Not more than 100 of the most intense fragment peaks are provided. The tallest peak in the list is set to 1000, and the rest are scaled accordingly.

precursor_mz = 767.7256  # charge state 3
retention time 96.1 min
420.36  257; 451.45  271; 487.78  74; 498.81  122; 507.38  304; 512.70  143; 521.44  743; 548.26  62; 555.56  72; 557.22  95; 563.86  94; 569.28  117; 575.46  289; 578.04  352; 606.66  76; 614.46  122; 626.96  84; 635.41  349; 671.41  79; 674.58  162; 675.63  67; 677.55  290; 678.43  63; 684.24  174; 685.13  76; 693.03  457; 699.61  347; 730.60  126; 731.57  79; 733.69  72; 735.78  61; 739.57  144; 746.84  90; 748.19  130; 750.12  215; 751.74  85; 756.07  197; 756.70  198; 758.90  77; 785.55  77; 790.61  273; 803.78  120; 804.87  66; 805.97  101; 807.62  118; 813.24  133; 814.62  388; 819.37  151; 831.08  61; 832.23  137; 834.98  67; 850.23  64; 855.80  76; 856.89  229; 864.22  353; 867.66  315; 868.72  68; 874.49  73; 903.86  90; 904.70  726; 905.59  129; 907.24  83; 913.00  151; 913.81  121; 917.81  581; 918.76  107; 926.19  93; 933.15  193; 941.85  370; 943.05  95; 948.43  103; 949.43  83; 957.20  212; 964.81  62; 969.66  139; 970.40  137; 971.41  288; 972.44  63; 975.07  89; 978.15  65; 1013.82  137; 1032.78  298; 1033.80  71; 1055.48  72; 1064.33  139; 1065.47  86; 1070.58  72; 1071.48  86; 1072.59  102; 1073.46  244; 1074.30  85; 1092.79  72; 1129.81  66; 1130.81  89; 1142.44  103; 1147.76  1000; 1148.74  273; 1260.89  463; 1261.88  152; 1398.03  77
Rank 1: [TMTpro]-DWALNHLDDNEVWITR (0.99)
Modifications: a TMTpro tag on the N-terminus; Elemental formula: C97[13C]7H154N26[15N]2O31; Precursor mass error: +1.7 ppm; Matched intensity: 59%; Protein: Actin-related protein 5 (ACTR5, Q9H9F9); Residues: 539-554
Assignments: {"575.46": "y4+", "674.58": "y5+", "803.78": "y6+", "917.81": "y7+", "1032.78": "y8+", "1147.76": "y9+", "1260.89": "y10+", "1398.03": "y11+", "699.61": "y11++", "756.70": "y12++", "813.24": "y13++", "941.85": "y15++", "420.36": "b1+", "606.66": "b2+", "677.55": "b3+", "790.61": "b4+", "904.70": "b5+", "521.44": "b6++", "578.04": "b7++", "635.41": "b8++", "693.03": "b9++", "750.12": "b10++", "814.62": "b11++", "864.22": "b12++", "957.20": "b13++", "1064.33": "b15++", "785.55": "y6-H2O+", "1129.81": "y9-H2O+", "684.24": "b9-H2O++", "1013.82": "b14++ or a6+", "675.63": "y5+ 13C", "678.43": "b3+ 13C", "804.87": "y6+ 13C", "905.59": "b5+ 13C", "918.76": "y7+ 13C", "1033.80": "y8+ 13C", "1148.74": "y9+ 13C", "1261.88": "y10+ 13C"}

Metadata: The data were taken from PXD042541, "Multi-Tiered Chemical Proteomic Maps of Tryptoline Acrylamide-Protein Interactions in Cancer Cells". Sampled organism(s): Homo sapiens. Experimental condition: strain: Ramos; material: cells. Proteins were subjected to digestion with trypsin. Fragmentation was done with CID. Fragments were measured at unit resolution, so match them within 0.5 m/z.